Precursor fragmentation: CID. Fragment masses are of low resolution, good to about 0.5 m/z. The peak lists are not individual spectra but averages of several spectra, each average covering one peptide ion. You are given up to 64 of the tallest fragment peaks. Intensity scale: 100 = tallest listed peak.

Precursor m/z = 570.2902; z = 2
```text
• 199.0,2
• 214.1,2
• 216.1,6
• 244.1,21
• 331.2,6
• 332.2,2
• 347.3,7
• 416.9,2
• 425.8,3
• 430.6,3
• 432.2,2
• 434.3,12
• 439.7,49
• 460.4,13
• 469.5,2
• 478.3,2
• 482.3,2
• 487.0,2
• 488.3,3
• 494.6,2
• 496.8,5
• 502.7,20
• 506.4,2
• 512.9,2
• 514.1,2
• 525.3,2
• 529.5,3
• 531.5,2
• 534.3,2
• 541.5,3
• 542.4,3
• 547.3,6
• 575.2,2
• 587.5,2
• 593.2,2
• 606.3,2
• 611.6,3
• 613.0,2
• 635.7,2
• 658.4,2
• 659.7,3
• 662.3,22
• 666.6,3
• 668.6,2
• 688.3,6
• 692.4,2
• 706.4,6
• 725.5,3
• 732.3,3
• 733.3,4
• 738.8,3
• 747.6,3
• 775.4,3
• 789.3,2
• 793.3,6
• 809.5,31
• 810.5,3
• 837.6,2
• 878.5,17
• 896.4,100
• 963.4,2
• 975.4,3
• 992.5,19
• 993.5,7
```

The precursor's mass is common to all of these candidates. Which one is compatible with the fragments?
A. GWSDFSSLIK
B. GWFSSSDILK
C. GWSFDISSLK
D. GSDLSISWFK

Which one? C, GWSFDISSLK.

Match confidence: 0.99
Marked peaks: 216.1 [a2] | 244.1 [b2] | 331.2 [b3] | 347.3 [y3] | 434.3 [y4] | 439.7 [y8-H2O^2] | 460.4 [b4-H2O] | 547.3 [y5] | 575.2 [b5-H2O] | 593.2 [b5] | 662.3 [y6] | 688.3 [b6-H2O] | 706.4 [b6] | 775.4 [b7-H2O] | 793.3 [b7] | 809.5 [y7] | 810.5 [y7 M+1] | 878.5 [y8-H2O] | 896.4 [y8] | 975.4 [b9-H2O] | 993.5 [b9]